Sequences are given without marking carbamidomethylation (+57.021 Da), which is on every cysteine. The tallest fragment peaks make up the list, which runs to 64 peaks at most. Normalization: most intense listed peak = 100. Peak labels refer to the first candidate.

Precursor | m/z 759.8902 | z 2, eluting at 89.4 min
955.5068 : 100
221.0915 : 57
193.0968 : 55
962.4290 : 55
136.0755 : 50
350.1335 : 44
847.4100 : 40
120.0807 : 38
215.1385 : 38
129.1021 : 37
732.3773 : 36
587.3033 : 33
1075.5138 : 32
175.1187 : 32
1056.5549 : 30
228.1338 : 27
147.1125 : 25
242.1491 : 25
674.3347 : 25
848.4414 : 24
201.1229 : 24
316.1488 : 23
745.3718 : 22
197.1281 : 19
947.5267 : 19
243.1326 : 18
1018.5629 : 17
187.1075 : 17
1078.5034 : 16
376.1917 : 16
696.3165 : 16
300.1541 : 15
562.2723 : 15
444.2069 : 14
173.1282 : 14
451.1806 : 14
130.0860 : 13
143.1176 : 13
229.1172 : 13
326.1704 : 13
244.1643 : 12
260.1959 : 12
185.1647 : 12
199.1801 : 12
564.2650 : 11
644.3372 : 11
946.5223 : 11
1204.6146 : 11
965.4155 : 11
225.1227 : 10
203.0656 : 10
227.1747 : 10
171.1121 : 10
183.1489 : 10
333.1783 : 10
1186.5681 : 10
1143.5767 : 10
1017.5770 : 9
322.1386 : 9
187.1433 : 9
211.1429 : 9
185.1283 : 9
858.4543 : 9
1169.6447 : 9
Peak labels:
  955.5068 y9
  221.0915 b2
  193.0968 a2
  136.0755 immonium Y
  350.1335 b3
  129.1021 y1-H2O
  587.3033 y5
  1056.5549 y10
  147.1125 y1
  674.3347 y6
  745.3718 y7
  130.0860 y1-NH3
  260.1959 y2
  564.2650 b5
  322.1386 a3
  858.4543 y8
  1169.6447 y11
First choice: GYEITPLASPN[+0.9840]DIK
Confidence: high, 95%
Mass error: +3.0 ppm
Explained intensity: 39%
Cleavages seen: 10 of 13
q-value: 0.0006
Observed mass: 1517.766 Da
Order taken from the database: G1-Y2, P10-D12

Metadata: For digestion, trypsin was used. Peptides were fragmented with HCD and the spectra were recorded on Q Exactive Plus.